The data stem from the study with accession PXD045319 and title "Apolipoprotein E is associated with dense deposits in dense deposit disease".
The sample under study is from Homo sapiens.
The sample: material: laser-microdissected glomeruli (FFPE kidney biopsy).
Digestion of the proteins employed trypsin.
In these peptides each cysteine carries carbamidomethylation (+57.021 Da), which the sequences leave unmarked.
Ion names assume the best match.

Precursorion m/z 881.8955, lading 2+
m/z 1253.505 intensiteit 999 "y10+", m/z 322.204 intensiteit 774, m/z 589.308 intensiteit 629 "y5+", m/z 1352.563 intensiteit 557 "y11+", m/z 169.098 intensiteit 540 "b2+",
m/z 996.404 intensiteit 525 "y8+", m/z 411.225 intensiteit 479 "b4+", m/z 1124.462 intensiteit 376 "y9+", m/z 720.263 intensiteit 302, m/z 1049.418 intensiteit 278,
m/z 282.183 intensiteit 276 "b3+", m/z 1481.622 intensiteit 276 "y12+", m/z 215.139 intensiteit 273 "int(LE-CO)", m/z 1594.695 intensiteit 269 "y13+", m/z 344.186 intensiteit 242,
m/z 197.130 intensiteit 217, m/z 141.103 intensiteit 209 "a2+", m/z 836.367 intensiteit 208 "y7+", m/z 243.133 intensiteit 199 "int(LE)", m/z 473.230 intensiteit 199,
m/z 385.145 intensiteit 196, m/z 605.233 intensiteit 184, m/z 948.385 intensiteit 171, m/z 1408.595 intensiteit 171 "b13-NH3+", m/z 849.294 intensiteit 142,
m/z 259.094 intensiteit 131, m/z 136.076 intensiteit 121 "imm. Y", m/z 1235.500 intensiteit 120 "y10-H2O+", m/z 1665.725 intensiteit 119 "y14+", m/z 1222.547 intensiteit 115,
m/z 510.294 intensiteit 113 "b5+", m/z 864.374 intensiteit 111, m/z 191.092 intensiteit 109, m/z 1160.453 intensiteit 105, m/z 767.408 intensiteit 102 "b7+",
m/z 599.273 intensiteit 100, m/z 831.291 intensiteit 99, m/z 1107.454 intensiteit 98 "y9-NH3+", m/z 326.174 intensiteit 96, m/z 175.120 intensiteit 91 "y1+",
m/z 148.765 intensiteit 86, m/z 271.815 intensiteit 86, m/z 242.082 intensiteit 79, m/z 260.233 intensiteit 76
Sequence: PALEVEQCSCPPGYR, probability 99%
Modified residues: only the fixed ones | Formula: C74H115N21O25S2 | Share of listed intensity explained: 63% | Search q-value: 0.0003 | Protein match: Basement membrane-specific heparan sulfate proteoglycan core protein (HSPG2, P98160) | Taxon: Homo sapiens | Neutral mass: 1761.776 Da | Cleavage: one end was not made by the enzyme